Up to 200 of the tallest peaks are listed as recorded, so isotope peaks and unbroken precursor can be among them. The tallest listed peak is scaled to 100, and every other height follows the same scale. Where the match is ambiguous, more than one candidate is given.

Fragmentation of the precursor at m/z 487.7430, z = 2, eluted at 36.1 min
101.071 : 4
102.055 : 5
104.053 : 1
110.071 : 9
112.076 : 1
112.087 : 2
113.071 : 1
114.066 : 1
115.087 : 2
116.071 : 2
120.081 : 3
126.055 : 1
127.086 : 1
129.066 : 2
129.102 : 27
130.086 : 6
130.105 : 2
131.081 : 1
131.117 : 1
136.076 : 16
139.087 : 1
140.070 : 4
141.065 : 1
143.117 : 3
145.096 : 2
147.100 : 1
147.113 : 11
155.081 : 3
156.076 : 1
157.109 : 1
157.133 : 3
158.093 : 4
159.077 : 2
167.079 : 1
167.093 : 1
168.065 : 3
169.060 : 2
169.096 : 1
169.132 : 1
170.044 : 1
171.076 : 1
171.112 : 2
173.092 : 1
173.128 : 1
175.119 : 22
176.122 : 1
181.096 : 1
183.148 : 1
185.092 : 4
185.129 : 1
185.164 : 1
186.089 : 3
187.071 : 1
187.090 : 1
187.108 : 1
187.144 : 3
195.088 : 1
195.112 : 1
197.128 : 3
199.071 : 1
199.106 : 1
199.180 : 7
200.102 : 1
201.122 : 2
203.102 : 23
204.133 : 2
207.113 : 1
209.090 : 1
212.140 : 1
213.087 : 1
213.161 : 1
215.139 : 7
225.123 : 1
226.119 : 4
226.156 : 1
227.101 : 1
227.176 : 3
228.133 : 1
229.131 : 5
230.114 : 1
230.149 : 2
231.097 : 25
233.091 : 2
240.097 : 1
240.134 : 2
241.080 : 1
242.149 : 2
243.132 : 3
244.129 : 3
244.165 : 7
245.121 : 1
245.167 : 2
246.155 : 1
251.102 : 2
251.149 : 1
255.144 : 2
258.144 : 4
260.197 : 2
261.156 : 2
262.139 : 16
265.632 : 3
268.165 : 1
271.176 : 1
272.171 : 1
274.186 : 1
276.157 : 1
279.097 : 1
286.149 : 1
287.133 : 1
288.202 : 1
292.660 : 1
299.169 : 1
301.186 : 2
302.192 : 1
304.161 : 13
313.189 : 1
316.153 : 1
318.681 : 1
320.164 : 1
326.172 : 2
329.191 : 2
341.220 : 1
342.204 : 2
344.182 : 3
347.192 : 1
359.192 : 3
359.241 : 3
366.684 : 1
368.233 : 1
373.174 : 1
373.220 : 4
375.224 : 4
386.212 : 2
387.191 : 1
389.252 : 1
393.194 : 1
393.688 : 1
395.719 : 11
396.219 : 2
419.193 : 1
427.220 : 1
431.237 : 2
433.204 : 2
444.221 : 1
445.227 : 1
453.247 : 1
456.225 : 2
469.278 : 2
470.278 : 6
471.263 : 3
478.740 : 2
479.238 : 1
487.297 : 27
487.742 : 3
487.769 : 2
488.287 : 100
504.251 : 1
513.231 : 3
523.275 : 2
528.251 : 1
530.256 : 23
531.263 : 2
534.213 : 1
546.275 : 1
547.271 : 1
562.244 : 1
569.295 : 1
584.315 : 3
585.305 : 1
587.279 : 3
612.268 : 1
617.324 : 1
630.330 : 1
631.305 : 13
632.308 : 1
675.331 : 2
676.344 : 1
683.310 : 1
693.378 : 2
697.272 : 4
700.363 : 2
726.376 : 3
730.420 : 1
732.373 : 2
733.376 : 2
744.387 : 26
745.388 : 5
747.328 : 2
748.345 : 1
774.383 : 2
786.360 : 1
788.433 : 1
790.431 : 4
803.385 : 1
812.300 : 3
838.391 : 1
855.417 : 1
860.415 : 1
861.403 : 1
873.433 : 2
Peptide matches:
1) TELTPEER	99%
Error: -0.2 ppm
Share of listed intensity explained: 28%
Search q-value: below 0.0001
Organism: Mus musculus
Residues whose order the peaks leave open: none
Peak assignments: 102.055: imm. E; 112.087: imm. R-NH3; 157.109: y1-H2O; 158.093: y1-NH3; 175.119: y1; 176.122: y1 iso1; 203.102: a2; 213.087: b2-H2O; 231.097: b2; 265.632: y4++; 286.149: y2-H2O; 287.133: y2-NH3; 304.161: y2; 316.153: y5++; 326.172: b3-H2O; 344.182: b3; 427.220: b4-H2O; 433.204: y3; 445.227: b4; 478.740: parent-H2O++; 479.238: parent-H2O++ iso1; 487.742: parent++; 513.231: y4-NH3; 530.256: y4; 531.263: y4 iso1; 631.305: y5; 632.308: y5 iso1; 726.376: y6-H2O; 744.387: y6; 745.388: y6 iso1; 855.417: y7-H2O; 873.433: y7
Looks chimeric with: LAPGLHGGPR [z=2] - 185.129: b2; 272.171: y2; 329.191: y3; 386.212: y4; 523.275: y5; 693.378: y7; 790.431: y8

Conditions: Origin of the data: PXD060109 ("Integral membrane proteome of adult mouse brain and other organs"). The sample was sourced from Mus musculus. Conditions of this sample: genotype: wild type; material: lung; extract: integral membrane fraction (carbonate-extracted); time: adult. Cleavage enzyme: trypsin.